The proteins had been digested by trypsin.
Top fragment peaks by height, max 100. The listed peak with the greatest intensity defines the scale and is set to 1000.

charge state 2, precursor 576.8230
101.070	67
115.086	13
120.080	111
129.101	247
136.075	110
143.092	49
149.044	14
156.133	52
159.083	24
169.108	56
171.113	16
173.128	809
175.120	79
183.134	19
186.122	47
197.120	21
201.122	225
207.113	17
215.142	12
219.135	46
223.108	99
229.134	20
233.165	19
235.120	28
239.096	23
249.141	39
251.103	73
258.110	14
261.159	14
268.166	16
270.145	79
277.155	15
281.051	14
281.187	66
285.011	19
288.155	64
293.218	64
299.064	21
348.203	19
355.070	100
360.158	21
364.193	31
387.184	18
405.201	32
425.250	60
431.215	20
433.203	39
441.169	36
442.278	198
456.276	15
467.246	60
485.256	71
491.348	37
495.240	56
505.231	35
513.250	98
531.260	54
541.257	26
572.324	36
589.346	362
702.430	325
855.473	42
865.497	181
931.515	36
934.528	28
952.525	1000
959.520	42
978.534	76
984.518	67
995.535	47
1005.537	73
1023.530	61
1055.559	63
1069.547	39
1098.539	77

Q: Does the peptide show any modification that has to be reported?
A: No, none.

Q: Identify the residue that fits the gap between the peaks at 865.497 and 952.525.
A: The gap is 87.028, which matches serine (S), residue mass 87.032.

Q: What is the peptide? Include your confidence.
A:
1. TVSYIFPVAR 99%

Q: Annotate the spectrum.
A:
* 175.120 = y1 +R
* 442.278 = y4 +PVA
* 589.346 = y5 +F
* 702.430 = y6 +I
* 865.497 = y7 +Y
* 952.525 = y8 +S
* 201.122 = b2 +TV
* 288.155 = b3 +S
* 978.534 = b9
* 229.134 = y2-17
* 425.250 = y4-17
* 572.324 = y5-17
* 934.528 = y8-18
* 270.145 = b3-18
* 433.203 = b4-18
* 173.128 = a2
* 171.113 = internal-VA
* 223.108 = internal-SY-28
* 233.165 = internal-IF-28
* 251.103 = internal-SY
* 261.159 = internal-IF
* 268.166 = internal-PVA
* 277.155 = internal-YI
* 120.080 = imm F
* 136.075 = imm Y

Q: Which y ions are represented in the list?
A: y1, y4, y5, y6, y7 and y8.

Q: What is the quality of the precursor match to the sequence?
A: The mass error is -2.1 ppm, as the calculated m/z is 576.8242.

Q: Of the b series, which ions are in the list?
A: b2, b3 and b9.

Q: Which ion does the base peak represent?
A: The signal at m/z 952.525 corresponds to y8, namely the last 8 residues (SYIFPVAR), charge 1+.